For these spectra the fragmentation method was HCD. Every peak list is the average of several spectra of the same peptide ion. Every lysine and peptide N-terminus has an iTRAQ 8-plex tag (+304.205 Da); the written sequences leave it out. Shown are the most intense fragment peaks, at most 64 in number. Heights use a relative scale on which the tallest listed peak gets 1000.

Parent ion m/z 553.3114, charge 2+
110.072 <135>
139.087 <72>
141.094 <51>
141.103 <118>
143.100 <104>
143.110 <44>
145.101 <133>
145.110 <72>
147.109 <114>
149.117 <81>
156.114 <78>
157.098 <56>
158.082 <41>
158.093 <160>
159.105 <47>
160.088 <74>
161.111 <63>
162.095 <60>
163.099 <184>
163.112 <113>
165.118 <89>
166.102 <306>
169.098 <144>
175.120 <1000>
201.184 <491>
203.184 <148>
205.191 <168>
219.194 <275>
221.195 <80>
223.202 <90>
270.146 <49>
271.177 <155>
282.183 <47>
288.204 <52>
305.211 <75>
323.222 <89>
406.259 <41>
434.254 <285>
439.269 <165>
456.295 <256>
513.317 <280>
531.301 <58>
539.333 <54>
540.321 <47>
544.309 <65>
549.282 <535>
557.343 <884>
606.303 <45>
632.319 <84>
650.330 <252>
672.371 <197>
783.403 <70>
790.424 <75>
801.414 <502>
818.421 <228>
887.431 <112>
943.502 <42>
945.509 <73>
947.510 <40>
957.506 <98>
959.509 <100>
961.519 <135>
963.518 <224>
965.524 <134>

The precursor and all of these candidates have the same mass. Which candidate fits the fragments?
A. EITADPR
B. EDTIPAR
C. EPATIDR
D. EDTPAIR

D: EDTPAIR. Matches among the b and y ions: 3 for A, 7 for B, 4 for C and 9 for D.

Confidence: 99%
Ions assigned:
- internal-PA-CO, 141.103
- y1-NH3, 158.093
- internal-PA, 169.098
- y1, 175.120
- internal-TPA, 270.146
- y2-NH3, 271.177
- internal-PAI, 282.183
- y2, 288.204
- intact tag, 305.211
- a1, 406.259
- b1, 434.254
- y4-NH3, 439.269
- y4, 456.295
- y5-H2O, 539.333
- y5-NH3, 540.321
- precursor-H2O^2+, 544.309
- b2, 549.282
- y5, 557.343
- b3-H2O, 632.319
- b3, 650.330
- y6, 672.371
- a5, 790.424
- b5, 818.421